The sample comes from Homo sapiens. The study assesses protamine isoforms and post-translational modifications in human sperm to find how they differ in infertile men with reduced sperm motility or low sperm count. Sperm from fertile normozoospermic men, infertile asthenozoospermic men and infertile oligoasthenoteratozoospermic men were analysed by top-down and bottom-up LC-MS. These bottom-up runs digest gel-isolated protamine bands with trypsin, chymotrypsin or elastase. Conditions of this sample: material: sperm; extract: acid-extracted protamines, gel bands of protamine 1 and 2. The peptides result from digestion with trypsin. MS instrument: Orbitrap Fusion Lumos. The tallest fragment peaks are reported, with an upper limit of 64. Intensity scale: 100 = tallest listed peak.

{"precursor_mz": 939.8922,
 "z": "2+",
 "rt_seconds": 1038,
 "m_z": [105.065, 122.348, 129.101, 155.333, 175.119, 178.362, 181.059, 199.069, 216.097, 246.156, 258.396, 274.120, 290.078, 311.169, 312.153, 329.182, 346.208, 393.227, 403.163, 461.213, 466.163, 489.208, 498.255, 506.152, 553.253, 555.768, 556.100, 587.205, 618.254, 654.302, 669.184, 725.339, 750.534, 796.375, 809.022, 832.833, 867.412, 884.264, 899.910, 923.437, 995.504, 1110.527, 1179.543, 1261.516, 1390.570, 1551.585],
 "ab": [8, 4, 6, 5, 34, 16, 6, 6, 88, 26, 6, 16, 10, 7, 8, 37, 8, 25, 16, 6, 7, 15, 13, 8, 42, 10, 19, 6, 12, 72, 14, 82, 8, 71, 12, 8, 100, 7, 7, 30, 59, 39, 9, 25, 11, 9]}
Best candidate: SQLC(cam)EC(triox)DKAAATC(cam)FAR
Match confidence: 90%
Chemical formula: C73H119N23O29S3 | Precursor mass error: -0.4 ppm | Backbone bonds with an ion: 14 of 15 | Source protein: Phospholipase A2, membrane associated (PLA2G2A, P14555) | Protein positions: 105-120 | Species: Homo sapiens | Precursor neutral mass: 1877.770 Da
Marked peaks: {"y1+": 175.119, "b2-NH3+": 199.069, "b2+": 216.097, "y2+": 246.156, "LC(cam) internal": 274.120, "C(cam)E internal": 290.078, "b3-H2O+": 311.169, "b3-NH3+": 312.153, "b3+": 329.182, "y3+": 393.227, "LC(cam)E internal": 403.163, "C(triox)DKA internal": 466.163, "b4+": 489.208, "y9++": 498.255, "y4+": 553.253, "y10++": 555.768, "C(cam)EC(triox)D internal": 556.100, "b5+": 618.254, "y5+": 654.302, "y6+": 725.339, "y7+": 796.375, "y8+": 867.412, "b7+": 884.264, "y9+": 995.504, "y10+": 1110.527, "y11+": 1261.516, "y12+": 1390.570}